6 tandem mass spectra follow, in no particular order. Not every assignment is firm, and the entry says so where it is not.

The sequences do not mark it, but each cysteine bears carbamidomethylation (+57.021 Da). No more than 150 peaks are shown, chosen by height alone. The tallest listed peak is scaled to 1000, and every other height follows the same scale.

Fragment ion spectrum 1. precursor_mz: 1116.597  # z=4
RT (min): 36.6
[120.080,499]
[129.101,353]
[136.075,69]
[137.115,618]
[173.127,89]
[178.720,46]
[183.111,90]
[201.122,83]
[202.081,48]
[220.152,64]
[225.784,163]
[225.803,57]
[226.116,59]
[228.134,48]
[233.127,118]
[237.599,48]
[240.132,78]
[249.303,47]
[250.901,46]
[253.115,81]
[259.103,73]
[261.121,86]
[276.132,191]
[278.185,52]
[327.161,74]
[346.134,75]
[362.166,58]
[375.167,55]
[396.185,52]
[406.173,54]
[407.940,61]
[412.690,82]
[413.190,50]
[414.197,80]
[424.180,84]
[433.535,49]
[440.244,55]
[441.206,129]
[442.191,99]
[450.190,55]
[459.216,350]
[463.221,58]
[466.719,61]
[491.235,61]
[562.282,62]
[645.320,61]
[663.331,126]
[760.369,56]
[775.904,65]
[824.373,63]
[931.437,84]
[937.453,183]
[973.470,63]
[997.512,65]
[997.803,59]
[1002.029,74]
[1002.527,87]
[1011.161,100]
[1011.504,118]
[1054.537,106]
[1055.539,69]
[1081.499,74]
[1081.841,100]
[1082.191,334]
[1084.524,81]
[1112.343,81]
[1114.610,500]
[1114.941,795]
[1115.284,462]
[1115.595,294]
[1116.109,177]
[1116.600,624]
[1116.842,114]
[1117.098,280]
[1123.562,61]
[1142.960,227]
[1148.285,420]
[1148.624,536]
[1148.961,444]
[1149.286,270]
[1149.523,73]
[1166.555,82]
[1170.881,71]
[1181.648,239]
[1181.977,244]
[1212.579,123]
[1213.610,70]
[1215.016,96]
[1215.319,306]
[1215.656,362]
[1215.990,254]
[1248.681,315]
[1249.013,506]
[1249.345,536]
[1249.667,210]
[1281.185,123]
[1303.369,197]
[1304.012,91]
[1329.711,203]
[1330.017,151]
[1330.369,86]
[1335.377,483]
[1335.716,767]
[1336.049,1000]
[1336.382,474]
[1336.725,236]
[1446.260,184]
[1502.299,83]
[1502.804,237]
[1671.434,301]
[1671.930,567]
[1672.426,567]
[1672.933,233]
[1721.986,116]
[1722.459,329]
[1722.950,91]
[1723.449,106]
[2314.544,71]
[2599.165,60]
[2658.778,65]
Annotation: y19-H2O²⁺ (1114.610), y31³⁺ 13C (1215.656), y1-H2O (129.101), b5 (459.216), y31³⁺ (1215.319), y31³⁺ 13C2 (1215.990), y30³⁺ 13C (1181.977), y30³⁺ (1181.648), y25²⁺ (1502.804), y33³⁺ (1303.369), y24²⁺ (1446.260), b5-H2O (441.206), y11²⁺ (663.331), y21²⁺ (1281.185), y9 (1054.537), b5-NH3 (442.191), b2-H2O (183.111), a2 (173.127), b2 (201.122), precursor-NH3⁴⁺ (1112.343), b3-H2O (240.132), int. SGSN (346.134), b4-H2O (327.161), int. GSN (259.103), immonium Y (136.075), y9 13C (1055.539), y13²⁺ (775.904), int. PYTTV (562.282), y4 (491.235), int. PYT (362.166), int. TPQI (440.244), int. NPY (375.167)
Top hit: LSGSNPYTTVTPQIIN(+0.98)SKWEKVQQLVPKRDHALLEEQSK
ID confidence: 75%
Other contenders: LSGSNPYTTVTPQIINSKWEKVQQLVPKRDHALLEEQSK with an M+1 precursor, probability 10%; something unlisted, probability 15%

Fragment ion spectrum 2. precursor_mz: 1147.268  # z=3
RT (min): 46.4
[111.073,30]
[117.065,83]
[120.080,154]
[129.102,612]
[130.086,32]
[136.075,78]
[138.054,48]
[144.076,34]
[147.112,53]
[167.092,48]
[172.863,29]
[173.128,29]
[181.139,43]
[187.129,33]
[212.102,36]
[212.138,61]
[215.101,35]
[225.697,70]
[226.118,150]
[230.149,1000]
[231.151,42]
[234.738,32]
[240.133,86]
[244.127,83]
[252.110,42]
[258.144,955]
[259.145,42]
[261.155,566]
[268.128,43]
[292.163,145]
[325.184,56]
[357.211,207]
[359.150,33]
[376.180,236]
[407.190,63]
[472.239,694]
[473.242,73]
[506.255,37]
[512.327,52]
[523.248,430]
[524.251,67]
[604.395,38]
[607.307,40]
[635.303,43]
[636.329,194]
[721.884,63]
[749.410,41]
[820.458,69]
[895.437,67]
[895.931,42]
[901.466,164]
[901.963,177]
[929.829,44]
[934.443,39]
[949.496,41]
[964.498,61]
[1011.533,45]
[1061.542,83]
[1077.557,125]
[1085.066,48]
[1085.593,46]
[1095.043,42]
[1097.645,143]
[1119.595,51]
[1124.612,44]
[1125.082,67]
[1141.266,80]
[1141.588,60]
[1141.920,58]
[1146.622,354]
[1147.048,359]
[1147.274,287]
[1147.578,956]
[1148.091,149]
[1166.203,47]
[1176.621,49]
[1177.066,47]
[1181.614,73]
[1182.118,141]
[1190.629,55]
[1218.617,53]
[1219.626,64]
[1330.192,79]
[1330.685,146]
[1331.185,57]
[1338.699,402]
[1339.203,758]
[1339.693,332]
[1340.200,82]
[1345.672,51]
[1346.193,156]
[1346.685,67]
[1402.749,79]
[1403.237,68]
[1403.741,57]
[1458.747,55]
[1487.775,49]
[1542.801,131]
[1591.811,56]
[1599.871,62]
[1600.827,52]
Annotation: y1-H2O (129.102), y2 (261.155), y4 (523.248), precursor³⁺ (1147.274), y3 (376.180), int. KID (357.211), y5 (636.329), b23²⁺ (1346.193), immonium F (120.080), b20²⁺ (1182.118), y9 (1077.557), y2-NH3 (244.127), precursor-H2O³⁺ (1141.266), b24²⁺ (1402.749), immonium Y (136.075), y7 (820.458), y4 13C (524.251), b23²⁺ 13C (1346.685), y10 (1190.629), y1 (147.112), y8 (949.496), y6 (749.410), y3-NH3 (359.150), y1-NH3 (130.086)
Top hit: (+43.01)-KSIVNYKPKIDQLEGDHQLIQEALIFDNK
ID confidence: 55%
Other contenders: KSIVNYKPK(+43.01)IDQLEGDHQLIQEALIFDNK, probability 15%; K(+43.01)SIVNYKPKIDQLEGDHQLIQEALIFDNK, probability 10%; something unlisted, probability 20%
Localization is not certain.

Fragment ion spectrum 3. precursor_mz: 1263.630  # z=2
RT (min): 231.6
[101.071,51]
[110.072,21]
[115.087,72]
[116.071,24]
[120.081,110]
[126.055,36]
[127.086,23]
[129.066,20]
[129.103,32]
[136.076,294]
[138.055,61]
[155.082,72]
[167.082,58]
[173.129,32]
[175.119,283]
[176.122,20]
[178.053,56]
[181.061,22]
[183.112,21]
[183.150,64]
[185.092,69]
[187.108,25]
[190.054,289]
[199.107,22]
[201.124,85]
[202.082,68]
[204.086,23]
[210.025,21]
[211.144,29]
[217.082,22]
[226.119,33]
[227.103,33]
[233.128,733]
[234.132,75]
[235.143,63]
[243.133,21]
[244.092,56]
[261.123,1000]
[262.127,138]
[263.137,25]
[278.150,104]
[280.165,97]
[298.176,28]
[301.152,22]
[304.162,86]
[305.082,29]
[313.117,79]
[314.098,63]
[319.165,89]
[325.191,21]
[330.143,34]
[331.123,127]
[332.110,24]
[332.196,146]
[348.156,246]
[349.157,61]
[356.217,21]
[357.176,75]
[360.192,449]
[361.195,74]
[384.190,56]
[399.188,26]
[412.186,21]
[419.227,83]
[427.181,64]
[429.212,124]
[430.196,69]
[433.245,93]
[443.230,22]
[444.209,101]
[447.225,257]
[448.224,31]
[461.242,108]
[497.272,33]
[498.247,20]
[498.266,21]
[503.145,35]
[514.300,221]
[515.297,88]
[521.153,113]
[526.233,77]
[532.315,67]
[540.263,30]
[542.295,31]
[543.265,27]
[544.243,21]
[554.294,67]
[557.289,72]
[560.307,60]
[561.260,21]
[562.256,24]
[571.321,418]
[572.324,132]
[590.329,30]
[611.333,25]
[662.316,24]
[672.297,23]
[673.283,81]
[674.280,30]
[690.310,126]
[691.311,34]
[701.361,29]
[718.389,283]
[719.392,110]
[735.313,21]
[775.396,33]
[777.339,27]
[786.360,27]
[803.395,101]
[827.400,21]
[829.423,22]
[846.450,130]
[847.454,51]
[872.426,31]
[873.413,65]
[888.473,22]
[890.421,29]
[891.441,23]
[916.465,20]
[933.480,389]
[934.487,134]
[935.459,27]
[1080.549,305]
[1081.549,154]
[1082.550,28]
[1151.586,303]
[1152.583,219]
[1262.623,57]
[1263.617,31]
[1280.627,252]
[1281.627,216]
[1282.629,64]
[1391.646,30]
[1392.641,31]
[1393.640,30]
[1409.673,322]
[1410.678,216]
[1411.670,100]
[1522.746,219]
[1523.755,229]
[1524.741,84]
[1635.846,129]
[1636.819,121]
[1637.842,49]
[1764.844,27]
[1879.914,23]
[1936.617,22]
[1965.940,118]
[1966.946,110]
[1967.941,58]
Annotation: int. PY (261.123), int. PY-CO (233.128), int. PYV (360.192), y5 (571.321), y8 (933.480), y12 (1409.673), y9 (1080.549), y10 (1151.586), immonium Y (136.076), y1 (175.119), y6 (718.389), int. SPYV (447.225), y11 (1280.627), int. SPY (348.156), y13 13C (1523.755), y4 (514.300), y13 (1522.746), y10 13C (1152.583), y12 13C (1410.678), y11 13C (1281.627), y9 13C (1081.549), int. PY 13C (262.127), y8 13C (934.487), y5 13C (572.324), y7 (846.450), y14 (1635.846), int. SNE (331.123), int. PYVSNE (690.310), y17 (1965.940), immonium F (120.081), y17 13C (1966.946), y6 13C (719.392), b4 (461.242), int. SNEL (444.209), y12 13C2 (1411.670), b3-H2O (280.165), a4 (433.245), y2 (304.162), b2 (201.124), int. SNE-H2O (313.117), int. NEL (357.176), int. PY-CO 13C (234.132), int. PYV 13C (361.195), int. GP (155.082), int. VSNE (430.196), int. SP (185.092), int. SN (202.082), a5 (532.315), y5-NH3 (554.294), y11 13C2 (1282.629), int. PI-CO (183.150), int. YV-CO (235.143), int. SPY 13C (349.157), b5 (560.307), y17 13C2 (1967.941), int. SP-H2O (167.082), int. NE (244.092), immonium Q (101.071), y7 13C (847.454), int. PYVSNE 13C (691.311), int. SPY-H2O (330.143), y4-NH3 (497.272), a2 (173.129), y12-NH3 (1392.641), b5-H2O (542.295), y12-NH3 13C (1393.640), y6-NH3 (701.361), b8 (890.421), int. PI (211.144), y9 13C2 (1082.550), b3 (298.176), int. VS (187.108), int. YV (263.137), int. GP-CO (127.086), int. VSN (301.152), b4-H2O (443.230), y7-NH3 (829.423), int. EL (243.133), b2-H2O (183.112), int. ELL (356.217), y1 13C (176.122)
Top hit: LSPYVSNELLEEAFSQFGPIER with an M+1 precursor
ID confidence: 90%
Other contenders: none close

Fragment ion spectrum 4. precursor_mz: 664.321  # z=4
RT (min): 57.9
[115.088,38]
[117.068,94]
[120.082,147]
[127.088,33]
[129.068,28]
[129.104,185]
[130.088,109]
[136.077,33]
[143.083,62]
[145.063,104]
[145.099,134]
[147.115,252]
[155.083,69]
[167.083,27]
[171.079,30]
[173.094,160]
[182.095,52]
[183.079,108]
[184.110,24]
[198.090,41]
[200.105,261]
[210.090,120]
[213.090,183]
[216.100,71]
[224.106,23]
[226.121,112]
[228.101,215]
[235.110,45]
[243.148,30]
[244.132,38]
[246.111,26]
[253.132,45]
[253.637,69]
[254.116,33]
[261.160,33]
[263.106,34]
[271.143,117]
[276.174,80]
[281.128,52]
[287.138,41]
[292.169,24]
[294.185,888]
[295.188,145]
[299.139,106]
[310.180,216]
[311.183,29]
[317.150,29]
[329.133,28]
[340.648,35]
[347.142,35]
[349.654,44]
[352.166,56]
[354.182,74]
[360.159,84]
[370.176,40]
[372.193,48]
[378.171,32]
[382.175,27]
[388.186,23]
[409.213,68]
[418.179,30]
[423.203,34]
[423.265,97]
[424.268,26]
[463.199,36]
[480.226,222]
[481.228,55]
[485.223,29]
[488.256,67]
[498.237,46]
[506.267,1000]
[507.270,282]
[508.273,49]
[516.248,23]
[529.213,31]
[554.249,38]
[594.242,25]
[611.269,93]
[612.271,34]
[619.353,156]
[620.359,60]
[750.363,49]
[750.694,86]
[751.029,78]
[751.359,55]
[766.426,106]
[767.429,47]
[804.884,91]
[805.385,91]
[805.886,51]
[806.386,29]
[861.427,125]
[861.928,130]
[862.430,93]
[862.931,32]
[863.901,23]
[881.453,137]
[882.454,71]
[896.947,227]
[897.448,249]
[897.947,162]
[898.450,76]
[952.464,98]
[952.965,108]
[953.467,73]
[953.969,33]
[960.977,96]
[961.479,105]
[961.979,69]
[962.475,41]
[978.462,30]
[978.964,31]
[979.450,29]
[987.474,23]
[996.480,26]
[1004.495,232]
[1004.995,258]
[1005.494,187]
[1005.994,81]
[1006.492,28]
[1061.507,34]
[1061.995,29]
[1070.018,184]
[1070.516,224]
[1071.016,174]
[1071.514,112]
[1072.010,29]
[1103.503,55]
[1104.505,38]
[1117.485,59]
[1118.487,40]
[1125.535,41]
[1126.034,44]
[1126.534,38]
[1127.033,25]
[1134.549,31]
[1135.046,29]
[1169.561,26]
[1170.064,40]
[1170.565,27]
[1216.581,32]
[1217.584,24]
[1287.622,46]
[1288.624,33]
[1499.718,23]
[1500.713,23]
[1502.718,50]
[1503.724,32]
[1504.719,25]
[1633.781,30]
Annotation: y17²⁺ 13C (1004.995), y15²⁺ 13C (897.448), y17²⁺ (1004.495), y15²⁺ (896.947), y18²⁺ 13C (1070.516), b3-H2O (228.101), y17²⁺ 13C2 (1005.494), y18²⁺ (1070.018), y18²⁺ 13C2 (1071.016), y15²⁺ 13C2 (897.947), immonium F (120.082), y14²⁺ 13C (861.928), y14²⁺ (861.427), int. AAQ (271.143), int. TAA-H2O (226.121), y18²⁺ 13C3 (1071.514), y16-NH3²⁺ 13C (952.965), b4-H2O (299.139), y16²⁺ 13C (961.479), b2 (145.063), y16-NH3²⁺ (952.464), y16²⁺ (960.977), a2 (117.068), y14²⁺ 13C2 (862.430), y13²⁺ 13C (805.385), y13²⁺ (804.884), y17²⁺ 13C3 (1005.994), y15²⁺ 13C3 (898.450), y16-NH3²⁺ 13C2 (953.467), y16²⁺ 13C2 (961.979), y13²⁺ 13C2 (805.886), int. TAAQ (372.193), b6-H2O (498.237), y19-NH3²⁺ 13C (1126.034), y19-NH3²⁺ (1125.535), y16²⁺ 13C3 (962.475), int. SQA (287.138), y20²⁺ 13C (1170.064), b5-H2O (370.176), int. TAA (244.132), y19-NH3²⁺ 13C2 (1126.534), int. QMS (347.142), int. GDIH (423.203), y18-NH3²⁺ (1061.507), y16-NH3²⁺ 13C3 (953.969), immonium Y (136.077), y14²⁺ 13C3 (862.931), int. AQMS (418.179), y13²⁺ 13C3 (806.386), b4 (317.150), int. QMS-H2O (329.133), y1-H2O (129.068), y20²⁺ 13C2 (1170.565), b3 (246.111), y20²⁺ (1169.561), y19-NH3²⁺ 13C3 (1127.033), b5 (388.186), b6 (516.248)
Top hit: GSTAAQMSQALCLYKDGDIHRGFQ
ID confidence: 90%
Other contenders: none close

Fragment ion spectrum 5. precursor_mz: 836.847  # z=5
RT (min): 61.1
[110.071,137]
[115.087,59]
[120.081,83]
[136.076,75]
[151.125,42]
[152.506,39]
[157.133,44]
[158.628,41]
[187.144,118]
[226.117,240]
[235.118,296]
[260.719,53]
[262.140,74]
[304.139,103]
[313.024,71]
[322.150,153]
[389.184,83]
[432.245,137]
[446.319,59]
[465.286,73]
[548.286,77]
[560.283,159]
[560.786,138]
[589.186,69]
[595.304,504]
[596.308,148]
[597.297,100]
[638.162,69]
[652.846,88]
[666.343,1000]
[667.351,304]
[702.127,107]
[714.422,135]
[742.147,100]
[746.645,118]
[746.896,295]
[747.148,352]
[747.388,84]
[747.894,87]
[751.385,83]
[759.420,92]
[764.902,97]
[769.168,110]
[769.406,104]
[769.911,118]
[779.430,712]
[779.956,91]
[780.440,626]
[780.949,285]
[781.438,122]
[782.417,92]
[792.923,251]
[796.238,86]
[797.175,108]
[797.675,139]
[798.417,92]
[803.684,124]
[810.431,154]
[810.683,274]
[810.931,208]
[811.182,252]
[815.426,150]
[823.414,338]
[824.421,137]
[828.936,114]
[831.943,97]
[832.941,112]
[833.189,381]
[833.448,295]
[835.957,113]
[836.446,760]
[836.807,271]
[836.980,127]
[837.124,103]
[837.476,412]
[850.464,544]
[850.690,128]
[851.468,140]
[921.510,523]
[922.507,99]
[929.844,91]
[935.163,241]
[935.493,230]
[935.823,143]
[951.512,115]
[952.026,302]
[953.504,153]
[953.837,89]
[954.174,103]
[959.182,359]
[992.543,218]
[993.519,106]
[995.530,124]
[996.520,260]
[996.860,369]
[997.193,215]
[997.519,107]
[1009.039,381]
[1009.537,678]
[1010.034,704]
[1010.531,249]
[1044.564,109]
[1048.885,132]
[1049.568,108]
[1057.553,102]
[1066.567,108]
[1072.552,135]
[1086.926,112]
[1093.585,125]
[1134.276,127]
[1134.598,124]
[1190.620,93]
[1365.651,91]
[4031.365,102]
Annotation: y6 (666.343), y7 (779.430), y7 13C (780.440), y8 (850.464), y9 (921.510), y5 (595.304), y6 13C (667.351), y8-NH3 (833.448), y10 (992.543), y5 13C (596.308), y8 13C (851.468), y4 (432.245), b32³⁺ (1134.276), y11 (1093.585), y7 13C2 (781.438), y9 13C (922.507), y15-H2O²⁺ (764.902), y12 (1190.620), immonium F (120.081), immonium Y (136.076), y2 (262.140)
Top hit: YFNDSQRQATKDAGTIAGLNVLRIINEPTAAAIAYGLDK with an M+1 precursor
ID confidence: 75%
Other contenders: something unlisted, probability 25%

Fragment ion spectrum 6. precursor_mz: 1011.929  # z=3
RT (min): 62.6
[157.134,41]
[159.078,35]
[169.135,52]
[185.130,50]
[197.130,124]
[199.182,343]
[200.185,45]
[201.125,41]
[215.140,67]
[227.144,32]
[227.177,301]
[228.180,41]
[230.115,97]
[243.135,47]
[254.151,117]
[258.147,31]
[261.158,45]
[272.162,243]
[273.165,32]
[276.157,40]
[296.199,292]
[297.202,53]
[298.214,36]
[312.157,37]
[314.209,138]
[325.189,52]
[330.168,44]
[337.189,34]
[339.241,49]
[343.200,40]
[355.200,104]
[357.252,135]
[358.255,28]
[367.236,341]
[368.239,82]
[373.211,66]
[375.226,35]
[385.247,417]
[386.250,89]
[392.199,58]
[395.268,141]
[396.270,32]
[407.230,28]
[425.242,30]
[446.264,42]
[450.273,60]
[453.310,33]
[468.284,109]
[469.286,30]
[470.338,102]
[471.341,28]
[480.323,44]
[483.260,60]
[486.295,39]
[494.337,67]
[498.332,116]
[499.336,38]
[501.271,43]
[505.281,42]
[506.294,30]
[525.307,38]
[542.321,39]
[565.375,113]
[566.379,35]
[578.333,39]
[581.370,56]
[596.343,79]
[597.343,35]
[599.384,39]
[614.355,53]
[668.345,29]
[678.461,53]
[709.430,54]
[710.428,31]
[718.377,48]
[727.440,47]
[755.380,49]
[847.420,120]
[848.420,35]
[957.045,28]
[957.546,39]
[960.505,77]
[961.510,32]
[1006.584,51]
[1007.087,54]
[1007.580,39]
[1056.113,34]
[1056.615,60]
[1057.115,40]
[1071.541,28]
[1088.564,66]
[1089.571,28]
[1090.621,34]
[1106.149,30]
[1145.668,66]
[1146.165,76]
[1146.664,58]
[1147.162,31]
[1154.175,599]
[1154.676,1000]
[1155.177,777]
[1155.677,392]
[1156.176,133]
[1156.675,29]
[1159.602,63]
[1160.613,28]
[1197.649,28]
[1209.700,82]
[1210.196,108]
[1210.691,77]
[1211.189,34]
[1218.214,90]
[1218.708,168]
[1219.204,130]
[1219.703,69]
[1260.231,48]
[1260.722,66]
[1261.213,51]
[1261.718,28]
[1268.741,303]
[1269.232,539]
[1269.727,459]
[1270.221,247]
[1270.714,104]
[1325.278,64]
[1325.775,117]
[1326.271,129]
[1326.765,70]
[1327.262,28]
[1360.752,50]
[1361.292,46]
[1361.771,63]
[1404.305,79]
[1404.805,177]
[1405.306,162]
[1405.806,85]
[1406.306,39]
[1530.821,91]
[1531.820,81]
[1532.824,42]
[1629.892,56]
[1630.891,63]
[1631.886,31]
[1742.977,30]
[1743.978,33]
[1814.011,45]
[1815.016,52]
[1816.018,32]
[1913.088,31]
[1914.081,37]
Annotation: y21²⁺ 13C (1154.676), y21²⁺ 13C2 (1155.177), y21²⁺ (1154.175), b4 (385.247), y21²⁺ 13C3 (1155.677), a2 (199.182), b4-H2O (367.236), b2 (227.177), b3-H2O (296.199), int. LSA (272.162), y26²⁺ 13C (1404.805), y22²⁺ 13C (1218.708), y26²⁺ 13C2 (1405.306), int. PVVV (395.268), b3 (314.209), a4 (357.252), y22²⁺ 13C2 (1219.204), y24²⁺ 13C2 (1326.271), int. PV (197.130), y24²⁺ 13C (1325.775), int. LSA-H2O (254.151), b5 (498.332), int. PVVVVA (565.375), y22-NH3²⁺ 13C (1210.196), a5 (470.338), int. TQ (230.115), y13 (1530.821), y22²⁺ (1218.214), b4 13C (386.250), y26²⁺ 13C3 (1405.806), y22-NH3²⁺ (1209.700), b4-H2O 13C (368.239), y13 13C (1531.820), y26²⁺ (1404.305), y22-NH3²⁺ 13C2 (1210.691), y21-NH3²⁺ 13C (1146.165), y24²⁺ 13C3 (1326.765), y22²⁺ 13C3 (1219.703), int. IT (215.140), int. PVVVV (494.337), y21-NH3²⁺ (1145.668), int. SAIT (373.211), y24²⁺ (1325.278), y14 13C (1630.891), y19²⁺ 13C (1056.615), y3 (392.199), y21-NH3²⁺ 13C2 (1146.664), b6-H2O (581.370), y14 (1629.892), b7-H2O (709.430), y18²⁺ 13C (1007.087), b3-H2O 13C (297.202), int. PV-CO (169.135), int. QPV (325.189), y16 13C (1815.016), y18²⁺ (1006.584), int. AI (185.130), y6 (755.380), b7 (727.440), y16 (1814.011), a2 13C (200.185), y2 (261.158), b5-H2O (480.323), y13 13C2 (1532.824), y4 (505.281), int. LS (201.125), b2 13C (228.180), int. AI-CO (157.134), y19²⁺ 13C2 (1057.115), int. ITQ (343.200), y17²⁺ 13C (957.546), b6 (599.384), y18²⁺ 13C2 (1007.580), b5 13C (499.336), y17 13C (1914.081), int. VVV (298.214), int. PVVVVA 13C (566.379), int. SA (159.078), y19²⁺ (1056.113), y22-NH3²⁺ 13C3 (1211.189), y15 13C (1743.978), int. PVVV 13C (396.270), int. LSA 13C (273.165), y16 13C2 (1816.018), y14 13C2 (1631.886), y17 (1913.088), b7-H2O 13C (710.428), y21-NH3²⁺ 13C3 (1147.162), y15 (1742.977), y5 (668.345), y10 (1197.649), y17²⁺ (957.045), a4 13C (358.255), a5 13C (471.341)
Top hit: ILSAITQPVVVVAIVGLYRTGKSYLMNK
ID confidence: 99%
Other contenders: none close

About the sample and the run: The analysed material came from Homo sapiens. Fragmentation used: HCD.